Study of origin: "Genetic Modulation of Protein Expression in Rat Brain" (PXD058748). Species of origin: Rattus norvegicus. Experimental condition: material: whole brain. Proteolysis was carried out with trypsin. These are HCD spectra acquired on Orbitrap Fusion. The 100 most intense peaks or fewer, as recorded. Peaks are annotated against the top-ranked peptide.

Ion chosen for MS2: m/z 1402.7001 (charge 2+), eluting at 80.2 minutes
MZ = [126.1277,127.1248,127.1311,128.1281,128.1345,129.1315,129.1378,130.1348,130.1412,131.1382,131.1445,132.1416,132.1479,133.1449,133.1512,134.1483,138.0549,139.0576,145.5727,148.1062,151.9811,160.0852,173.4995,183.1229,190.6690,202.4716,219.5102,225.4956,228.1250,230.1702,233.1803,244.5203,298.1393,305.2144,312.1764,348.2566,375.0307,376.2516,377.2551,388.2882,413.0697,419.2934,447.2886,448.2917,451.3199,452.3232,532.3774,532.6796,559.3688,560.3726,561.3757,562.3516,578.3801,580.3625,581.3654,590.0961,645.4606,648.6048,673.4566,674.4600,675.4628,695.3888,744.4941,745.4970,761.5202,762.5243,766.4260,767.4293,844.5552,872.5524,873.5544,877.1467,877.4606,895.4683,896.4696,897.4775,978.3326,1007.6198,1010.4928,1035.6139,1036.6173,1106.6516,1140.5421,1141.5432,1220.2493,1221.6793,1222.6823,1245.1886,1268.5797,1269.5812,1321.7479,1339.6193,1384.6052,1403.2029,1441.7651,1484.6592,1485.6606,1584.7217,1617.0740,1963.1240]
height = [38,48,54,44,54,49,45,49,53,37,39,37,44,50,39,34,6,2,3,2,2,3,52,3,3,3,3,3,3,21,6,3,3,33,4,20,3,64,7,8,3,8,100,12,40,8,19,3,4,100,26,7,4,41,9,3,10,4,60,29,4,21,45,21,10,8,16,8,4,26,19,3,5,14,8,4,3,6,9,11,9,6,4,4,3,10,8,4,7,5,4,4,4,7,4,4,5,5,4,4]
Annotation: 126.13 tag reporter | 127.12 tag reporter | 127.13 tag reporter | 128.13 tag reporter | 128.13 tag reporter | 129.13 tag reporter | 129.14 tag reporter | 130.13 tag reporter | 130.14 tag reporter | 131.14 tag reporter | 131.14 tag reporter | 132.14 tag reporter | 132.15 tag reporter | 133.14 tag reporter | 133.15 tag reporter | 134.15 tag reporter | 305.21 whole tag | 348.26 a1 | 376.25 b1 | 377.26 b1 M+1 | 419.29 a2 | 447.29 b2 | 448.29 b2 M+1 | 451.32 y1 | 452.32 y1 M+1 | 532.38 a3 | 560.37 b3 | 561.38 b3 M+1 | 562.35 y2-H2O | 580.36 y2 | 581.37 y2 M+1 | 645.46 a4 | 673.46 b4 | 674.46 b4 M+1 | 675.46 b4 M+2 | 695.39 y3 | 744.49 b5 | 745.50 b5 M+1 | 766.43 y4 | 767.43 y4 M+1 | 844.56 a6 | 872.55 b6 | 873.55 b6 M+1 | 877.46 y5-H2O | 895.47 y5 | 896.47 y5 M+1 | 897.48 y5 M+2 | 1007.62 a7 | 1010.49 y6 | 1035.61 b7 | 1036.62 b7 M+1 | 1106.65 b8 | 1221.68 b9 | 1222.68 b9 M+1 | 1268.58 y8 | 1269.58 y8 M+1 | 1484.66 y10 | 1485.66 y10 M+1
Candidate peptides:
1. [TMTpro]-AALLAQYADVTDEEDEADEK[TMTpro] (almost certain, 99%)
Mass error: -1.4 ppm
Backbone bonds with an ion: 17 of 19
Source protein: Coiled-coil domain-containing protein 43 (Ccdc43, Q5BK07)
Species: Rattus norvegicus
Measured neutral mass: 2803.386 Da
Residues whose order the peaks leave open: T11-D12